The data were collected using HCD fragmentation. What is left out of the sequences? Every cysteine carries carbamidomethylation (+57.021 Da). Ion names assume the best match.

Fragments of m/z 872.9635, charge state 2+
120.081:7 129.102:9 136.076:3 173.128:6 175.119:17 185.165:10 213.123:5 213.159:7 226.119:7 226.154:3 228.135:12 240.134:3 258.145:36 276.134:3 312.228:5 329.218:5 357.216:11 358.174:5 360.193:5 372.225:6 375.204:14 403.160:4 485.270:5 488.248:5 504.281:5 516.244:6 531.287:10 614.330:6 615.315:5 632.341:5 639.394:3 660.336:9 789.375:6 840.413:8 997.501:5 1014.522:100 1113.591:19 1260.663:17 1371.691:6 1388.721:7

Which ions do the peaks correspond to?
{"immonium F": 120.081, "y1": 175.119, "internal LV-CO": 185.165, "internal LV": 213.159, "internal PK": 226.154, "internal VQ": 228.135, "b3-H2O": 240.134, "b3": 258.145, "internal QF": 276.134, "a4": 329.218, "b4": 357.216, "internal VQF": 375.204, "b5": 485.270, "y4": 531.287, "b6-H2O": 614.330, "b6-NH3": 615.315, "b6": 632.341, "y5": 660.336, "y6": 789.375, "y8-NH3": 997.501, "y8": 1014.522, "y9": 1113.591, "y10": 1260.663, "y11-NH3": 1371.691, "y11": 1388.721}

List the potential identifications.
- SGLVQFVPKEELQDR, firm, 99%

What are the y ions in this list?
y1, y4, y5, y6, y8, y9, y10 and y11.

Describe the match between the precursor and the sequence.
m/z calculated: 872.9651. Resulting error: -1.8 ppm.